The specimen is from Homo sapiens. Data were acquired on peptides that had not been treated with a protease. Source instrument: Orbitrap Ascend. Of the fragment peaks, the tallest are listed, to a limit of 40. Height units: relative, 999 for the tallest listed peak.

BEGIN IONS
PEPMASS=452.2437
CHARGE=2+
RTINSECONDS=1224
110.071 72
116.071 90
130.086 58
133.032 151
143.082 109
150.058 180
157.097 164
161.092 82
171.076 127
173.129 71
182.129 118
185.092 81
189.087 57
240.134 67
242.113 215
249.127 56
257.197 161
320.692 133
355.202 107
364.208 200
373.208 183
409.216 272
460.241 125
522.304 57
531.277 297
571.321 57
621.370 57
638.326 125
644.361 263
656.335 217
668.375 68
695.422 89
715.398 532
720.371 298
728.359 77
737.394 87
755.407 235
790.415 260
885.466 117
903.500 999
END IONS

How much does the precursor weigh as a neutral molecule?
902.473 Da, obtained as 2 × (m/z − 1.00728).

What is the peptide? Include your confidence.
STAIASPEK (almost certain, 99%)

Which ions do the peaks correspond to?
130.09	y1-NH3
161.09	a2
171.08	b2-H2O
189.09	b2
242.11	b3-H2O
355.20	b4-H2O
373.21	b4
460.24	y4
531.28	b6
644.36	y6
715.40	y7

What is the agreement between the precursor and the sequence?
From the calculated m/z, 452.2427, an error of +2.1 ppm follows.

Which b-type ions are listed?
b2, b4 and b6.